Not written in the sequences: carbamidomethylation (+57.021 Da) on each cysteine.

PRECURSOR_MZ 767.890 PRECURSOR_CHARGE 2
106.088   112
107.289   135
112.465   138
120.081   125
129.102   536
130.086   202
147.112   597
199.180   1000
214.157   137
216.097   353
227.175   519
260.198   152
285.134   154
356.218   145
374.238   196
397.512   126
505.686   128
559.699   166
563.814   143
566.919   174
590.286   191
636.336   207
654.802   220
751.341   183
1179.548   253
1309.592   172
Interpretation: LLEADKNDFDNLK [high]
Modifications: none | Formula: C67H107N17O24
Annotation: a2 (199.180), y1 (147.112), y1-H2O (129.102), b2 (227.175), y10 (1179.548), y11(2+) (654.802), y5 (636.336), y1-NH3 (130.086), y3 (374.238), y10(2+) (590.286), y2 (260.198), b3 (356.218), imm F (120.081)

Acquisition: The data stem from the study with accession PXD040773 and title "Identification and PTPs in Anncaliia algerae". organism=Anncaliia algerae. Sample details: material: purified polar tubes from germinated spores; extract: 2.5% SDS extract. Enzyme used for proteolysis: trypsin. Fragment spectra were generated by HCD and measured on Q Exactive HF.